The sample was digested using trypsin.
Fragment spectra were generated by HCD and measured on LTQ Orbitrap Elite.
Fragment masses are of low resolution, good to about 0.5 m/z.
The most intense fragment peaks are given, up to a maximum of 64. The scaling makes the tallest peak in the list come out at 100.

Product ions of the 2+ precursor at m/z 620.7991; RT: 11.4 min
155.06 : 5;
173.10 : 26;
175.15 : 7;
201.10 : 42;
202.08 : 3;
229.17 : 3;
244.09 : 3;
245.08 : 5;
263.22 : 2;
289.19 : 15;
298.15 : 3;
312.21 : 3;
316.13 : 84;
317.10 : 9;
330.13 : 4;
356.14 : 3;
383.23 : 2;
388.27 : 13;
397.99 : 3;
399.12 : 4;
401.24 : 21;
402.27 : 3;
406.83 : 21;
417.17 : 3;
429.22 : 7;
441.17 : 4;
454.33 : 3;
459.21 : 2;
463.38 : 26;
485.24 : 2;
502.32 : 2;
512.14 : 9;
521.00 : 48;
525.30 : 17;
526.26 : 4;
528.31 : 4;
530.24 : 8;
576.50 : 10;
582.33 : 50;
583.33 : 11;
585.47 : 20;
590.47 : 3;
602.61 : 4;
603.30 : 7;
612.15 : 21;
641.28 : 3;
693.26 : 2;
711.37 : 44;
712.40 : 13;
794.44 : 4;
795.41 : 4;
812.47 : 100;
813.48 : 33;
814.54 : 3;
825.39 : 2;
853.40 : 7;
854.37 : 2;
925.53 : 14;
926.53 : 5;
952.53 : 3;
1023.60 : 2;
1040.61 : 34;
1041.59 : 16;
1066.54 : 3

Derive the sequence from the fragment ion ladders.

The precursor sits at m/z 620.7991 with charge 2+, so the neutral mass is 1239.584 Da.

The y series goes from the C-terminus, and its starting value is water plus a proton (19.018):
y1 175.15: +156.13 = R
y2 289.19: +114.04 = N
y3 388.27: +99.08 = V
y4 525.30: +137.03 = H
y5 582.33: +57.03 = G
y6 711.37: +129.04 = E
y7 812.47: +101.10 = T
y8 925.53: +113.06 = L/I
y9 1040.61: +115.08 = D
Gap between the last y ion and the whole peptide (MH+): 199.98 = perhaps A + E, or C + P, or L/I + S, or T + V (order unknown)

Reading from the N-terminal end, the b series starts at a proton (1.007):
b2 201.10: +200.09 = perhaps A + E, or C + P, or L/I + S, or T + V (order unknown)
b3 316.13: +115.03 = D
b4 429.22: +113.09 = L/I
b5 530.24: +101.02 = T
b? 853.40: +323.16 = perhaps H + W (order unknown)
b? 952.53: +99.13 = V
b? 1066.54: +114.01 = N
Between the last b ion and the whole peptide (MH+ - H2O): 156.04 = R

These singly charged ions give only part of the sequence: <200.09>DLTEGHVNR. Leu and Ile weigh the same, so both are written L.

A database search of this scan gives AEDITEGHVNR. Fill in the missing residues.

AE weighs 200.080, for the gap of 200.09.
Total: 1239.584 Da calculated, 1239.584 Da from the precursor.

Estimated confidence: 0.99
Fragment assignments: 812.47: y7, 316.13: b3, 582.33: y5, 521.00: y9^2, 711.37: y6, 201.10: b2, 1040.61: y9, 813.48: y7 isotope, 463.38: y8^2, 173.10: a2, 406.83: y7^2, 401.24: a4, 612.15: precursor-18^2, 585.47: y10^2, 525.30: y4, 1041.59: y9 isotope, 289.19: y2, 925.53: y8, 712.40: y6 isotope, 388.27: y3, 583.33: y5 isotope, 576.50: y10-18^2, 530.24: b5, 175.15: y1, 429.22: b4, 853.40: b8, 926.53: y8 isotope, 795.41: y7-17, 526.26: y4 isotope, 794.44: y7-18, 952.53: b9, 298.15: b3-18, 641.28: b6-18, 1066.54: b10, 1023.60: y9-17, 825.39: a8, 502.32: a5, 854.37: b8 isotope